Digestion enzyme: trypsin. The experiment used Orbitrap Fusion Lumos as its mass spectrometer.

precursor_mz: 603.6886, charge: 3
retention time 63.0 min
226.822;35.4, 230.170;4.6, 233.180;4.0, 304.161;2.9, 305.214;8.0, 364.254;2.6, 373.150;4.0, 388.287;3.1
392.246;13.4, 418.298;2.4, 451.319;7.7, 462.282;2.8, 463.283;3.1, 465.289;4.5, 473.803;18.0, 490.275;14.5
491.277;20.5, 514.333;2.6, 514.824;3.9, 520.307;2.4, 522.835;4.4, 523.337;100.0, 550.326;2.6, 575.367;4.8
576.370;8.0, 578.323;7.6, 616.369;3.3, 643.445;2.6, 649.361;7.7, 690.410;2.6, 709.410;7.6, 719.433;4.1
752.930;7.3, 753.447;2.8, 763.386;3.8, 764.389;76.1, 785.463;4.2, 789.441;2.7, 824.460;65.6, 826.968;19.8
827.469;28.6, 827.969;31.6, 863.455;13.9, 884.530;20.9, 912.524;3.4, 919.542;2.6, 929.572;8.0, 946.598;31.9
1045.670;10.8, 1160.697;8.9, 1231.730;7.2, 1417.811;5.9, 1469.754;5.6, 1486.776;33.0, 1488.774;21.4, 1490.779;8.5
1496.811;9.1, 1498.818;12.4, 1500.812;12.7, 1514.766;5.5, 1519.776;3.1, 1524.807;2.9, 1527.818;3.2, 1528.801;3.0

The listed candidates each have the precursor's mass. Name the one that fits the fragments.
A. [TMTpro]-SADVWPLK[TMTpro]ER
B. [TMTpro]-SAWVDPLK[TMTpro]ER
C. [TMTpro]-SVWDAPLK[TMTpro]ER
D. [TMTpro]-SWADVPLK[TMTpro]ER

Answer: D
Counting the matched b and y ions gives 11 for A, 11 for B, 8 for C and 16 for D.

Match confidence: 99%
What each peak is: 304.16 -> y2+; 946.60 -> y5+; 473.80 -> y5++; 1045.67 -> y6+; 523.34 -> y6++; 1160.70 -> y7+; 1231.73 -> y8+; 616.37 -> y8++; 1417.81 -> y9+; 709.41 -> y9++; 392.25 -> b1+; 578.32 -> b2+; 649.36 -> b3+; 764.39 -> b4+; 863.46 -> b5+; 753.45 -> b8++; 719.43 -> y3-NH3+; 929.57 -> y5-NH3+; 465.29 -> y5-NH3++; 514.33 -> y6-H2O++; 514.82 -> y6-NH3++; 364.25 -> a1+; 550.33 -> a2+; 373.15 -> int. WAD; 643.45 -> int. PLK[TMTpro]; 305.21 -> whole tag